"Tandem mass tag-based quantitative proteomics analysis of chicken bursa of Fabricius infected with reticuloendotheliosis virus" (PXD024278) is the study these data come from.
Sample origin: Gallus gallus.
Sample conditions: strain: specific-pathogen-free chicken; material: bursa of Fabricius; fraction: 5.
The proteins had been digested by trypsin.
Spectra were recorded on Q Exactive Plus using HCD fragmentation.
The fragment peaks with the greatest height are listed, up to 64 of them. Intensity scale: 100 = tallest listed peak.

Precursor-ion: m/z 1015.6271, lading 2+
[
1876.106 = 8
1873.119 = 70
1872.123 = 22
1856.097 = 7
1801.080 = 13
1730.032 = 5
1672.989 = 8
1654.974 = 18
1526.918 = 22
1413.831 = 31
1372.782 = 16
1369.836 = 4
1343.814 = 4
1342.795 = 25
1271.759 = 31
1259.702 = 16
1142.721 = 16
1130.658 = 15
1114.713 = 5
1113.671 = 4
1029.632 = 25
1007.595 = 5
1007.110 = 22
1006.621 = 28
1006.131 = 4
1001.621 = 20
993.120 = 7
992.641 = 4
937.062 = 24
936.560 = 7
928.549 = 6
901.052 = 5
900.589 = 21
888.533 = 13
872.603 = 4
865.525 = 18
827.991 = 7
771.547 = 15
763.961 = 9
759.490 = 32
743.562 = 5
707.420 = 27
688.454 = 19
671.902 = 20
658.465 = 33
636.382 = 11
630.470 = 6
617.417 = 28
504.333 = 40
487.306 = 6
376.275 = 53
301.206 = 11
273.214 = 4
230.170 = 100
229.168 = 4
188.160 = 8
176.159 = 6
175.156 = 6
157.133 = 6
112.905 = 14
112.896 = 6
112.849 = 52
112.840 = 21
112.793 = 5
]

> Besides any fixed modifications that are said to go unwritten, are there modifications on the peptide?
Yes (a TMT 6/10/11-plex tag on the N-terminus, a TMT 6/10/11-plex tag on K2 and a TMT 6/10/11-plex tag on K12).

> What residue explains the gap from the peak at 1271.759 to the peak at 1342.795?
The interval measures 71.036 and matches alanine (A), residue mass 71.037.

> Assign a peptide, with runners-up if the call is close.
* [+229.1629]-AK[+229.1629]LEELEAALQK[+229.1629] (prob. 0.99)

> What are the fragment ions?
- 230.17: cleaved tag
- 273.21: a1
- 301.21: b1
- 376.28: y1
- 487.31: y2-NH3
- 504.33: y2
- 617.42: y3
- 630.47: a2
- 636.38: b7++
- 658.47: b2
- 671.90: b8++
- 688.45: y4
- 707.42: b9++
- 759.49: y5
- 763.96: b10++
- 771.55: b3
- 827.99: b11++
- 865.53: y11++
- 888.53: y6
- 900.59: b4
- 1001.62: y7
- 1006.62: parent-H2O++
- 1007.11: parent-NH3++
- 1029.63: b5
- 1130.66: y8
- 1142.72: b6
- 1259.70: y9
- 1271.76: b7
- 1342.80: b8
- 1372.78: y10
- 1413.83: b9
- 1526.92: b10
- 1654.97: b11
- 1730.03: y11

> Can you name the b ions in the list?
b1, b2, b3, b4, b5, b6, b7, b8, b9, b10 and b11.